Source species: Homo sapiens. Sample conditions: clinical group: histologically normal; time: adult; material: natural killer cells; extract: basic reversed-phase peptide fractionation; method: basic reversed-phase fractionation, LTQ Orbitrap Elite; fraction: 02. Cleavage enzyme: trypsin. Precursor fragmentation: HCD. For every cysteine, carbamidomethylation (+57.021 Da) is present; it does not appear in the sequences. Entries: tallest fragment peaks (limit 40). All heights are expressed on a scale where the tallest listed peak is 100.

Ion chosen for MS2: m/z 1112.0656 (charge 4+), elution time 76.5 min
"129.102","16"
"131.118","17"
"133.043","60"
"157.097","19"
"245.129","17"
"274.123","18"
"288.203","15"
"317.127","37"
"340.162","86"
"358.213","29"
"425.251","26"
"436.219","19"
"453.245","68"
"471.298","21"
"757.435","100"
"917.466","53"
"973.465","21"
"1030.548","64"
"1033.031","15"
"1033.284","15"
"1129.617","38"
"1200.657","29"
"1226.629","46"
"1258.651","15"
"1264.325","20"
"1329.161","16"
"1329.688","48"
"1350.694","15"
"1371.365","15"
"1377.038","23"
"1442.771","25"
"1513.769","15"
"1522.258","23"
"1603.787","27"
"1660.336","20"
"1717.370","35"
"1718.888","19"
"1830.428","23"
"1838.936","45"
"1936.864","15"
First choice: (+43.01)-LCPGGQLPFLLYGTEVHTDTNKIEEFLEAVLCPPRYPK
Confidence: 90%
Chemical formula: C202H310N50O59S2; Precursor mass error: +2.2 ppm; Explained intensity: 78%; Bonds covered: 15 of 37; Precursor neutral mass: 4444.233 Da; Order not shown by the fragments: P3-L7, P8-L10, G13-V16, H17-E24, E25-F26, P33-K38
Labelled peaks: 757.435: y6, 340.162: internal PGGQ, 453.245: internal PGGQL, 1030.548: y8, 133.043: C(cam) immonium, 917.466: y7, 1329.688: y11, 1838.936: y31^2, 1129.617: y9, 317.127: b2, 1200.657: y10, 358.213: internal LPF, 1603.787: y27^2, 1442.771: y12, 1377.038: y36^3, 1522.258: y26^2, 1830.428: y31-NH3^2, 471.298: internal LPFL, 1660.336: y28^2, 157.097: b1, 1718.888: y14, 274.123: internal LC, 245.129: internal PF, 129.102: a1, 1329.161: y22^2, 1033.284: y36^4 iso1, 1033.031: y36^4